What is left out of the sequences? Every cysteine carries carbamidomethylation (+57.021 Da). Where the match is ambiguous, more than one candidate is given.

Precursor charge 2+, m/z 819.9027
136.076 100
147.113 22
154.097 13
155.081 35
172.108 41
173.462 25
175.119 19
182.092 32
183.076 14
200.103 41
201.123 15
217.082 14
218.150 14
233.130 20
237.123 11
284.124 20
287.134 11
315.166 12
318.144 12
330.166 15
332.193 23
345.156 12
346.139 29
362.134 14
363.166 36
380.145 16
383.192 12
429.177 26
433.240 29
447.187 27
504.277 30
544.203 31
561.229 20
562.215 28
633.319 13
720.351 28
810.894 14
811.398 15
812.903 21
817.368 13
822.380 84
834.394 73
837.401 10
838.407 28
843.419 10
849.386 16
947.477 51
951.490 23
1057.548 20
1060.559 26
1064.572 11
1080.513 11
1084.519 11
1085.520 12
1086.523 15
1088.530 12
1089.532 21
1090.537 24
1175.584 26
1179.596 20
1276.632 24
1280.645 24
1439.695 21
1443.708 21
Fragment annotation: 147.113 [y1], 218.150 [y2], 332.193 [y3], 433.240 [y4], 504.277 [y5], 633.319 [y6], 720.351 [y7], 834.394 [y8], 947.477 [y9], 1060.559 [y10], 1175.584 [y11], 1276.632 [y12], 1439.695 [y13], 200.103 [b2], 363.166 [b3], 201.123 [y2-NH3], 315.166 [y3-NH3], 817.368 [y8-NH3], 182.092 [b2-H2O], 183.076 [b2-NH3], 345.156 [b3-H2O], 346.139 [b3-NH3], 447.187 [b4-NH3], 561.229 [b5-H2O], 562.215 [b5-NH3], 172.108 [a2], 810.894 [precursor-H2O^2], 217.082 [int TD], 287.134 [int ATN], 330.166 [int TDL], 362.134 [int YTD-H2O], 380.145 [int YTD], 136.076 [immonium Y], 811.398 [precursor-H2O^2 isotope]
Suggested sequence: QAYTDLINSEATNAK [confident, 99%]
PTMs: none; Calculated mass: 1637.7897 Da; Mass error: +0.7 ppm; Intensity explained: 59%; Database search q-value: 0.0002; Observed mass: 1637.791 Da; Residues whose order the peaks leave open: Q1-A2

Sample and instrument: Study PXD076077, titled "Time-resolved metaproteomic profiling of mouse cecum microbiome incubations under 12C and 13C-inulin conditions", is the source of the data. Protease used: trypsin. Acquisition: HCD on Orbitrap Fusion.